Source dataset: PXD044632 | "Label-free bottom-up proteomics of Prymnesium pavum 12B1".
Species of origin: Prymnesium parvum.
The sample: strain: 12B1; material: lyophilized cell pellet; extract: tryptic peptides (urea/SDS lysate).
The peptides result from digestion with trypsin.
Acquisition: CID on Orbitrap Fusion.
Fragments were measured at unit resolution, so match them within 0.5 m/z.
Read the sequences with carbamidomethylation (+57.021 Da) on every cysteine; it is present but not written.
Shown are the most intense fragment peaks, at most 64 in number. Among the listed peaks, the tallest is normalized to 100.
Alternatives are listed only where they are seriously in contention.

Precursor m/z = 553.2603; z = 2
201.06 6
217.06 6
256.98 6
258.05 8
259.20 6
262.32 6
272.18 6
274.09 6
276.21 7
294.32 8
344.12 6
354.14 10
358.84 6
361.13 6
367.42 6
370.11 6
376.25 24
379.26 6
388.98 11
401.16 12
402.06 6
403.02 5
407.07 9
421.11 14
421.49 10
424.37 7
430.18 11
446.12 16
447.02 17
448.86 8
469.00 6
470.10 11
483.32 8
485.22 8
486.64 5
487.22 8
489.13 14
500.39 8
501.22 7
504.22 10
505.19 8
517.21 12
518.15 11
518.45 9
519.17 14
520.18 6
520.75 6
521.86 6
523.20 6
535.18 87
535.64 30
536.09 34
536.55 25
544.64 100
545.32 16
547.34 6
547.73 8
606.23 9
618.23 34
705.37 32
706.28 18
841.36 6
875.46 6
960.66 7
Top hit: EASLSGGGASNR
Match confidence: secure
Lower-ranked matches: none found
Mods: none; Elemental formula: C42H72N16O19; Bonds covered: 7 of 11; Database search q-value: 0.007; From protein: PH domain-containing protein (AB1Y20_021500, A0AB34JIW0); Position in protein: 130-141; Species: Prymnesium parvum; Order not fixed by the main ion series: E1-A2, S3-L4, S10-R12
Peak assignments:
376.25 y3
447.02 y4
504.22 y5
618.23 y7
705.37 y8
201.06 b2
401.16 b4
545.32 b6
430.18 y4-NH3
487.22 y5-NH3
470.10 b5-H2O
517.21 a6
544.64 p-H2O 2+
706.28 y8 13C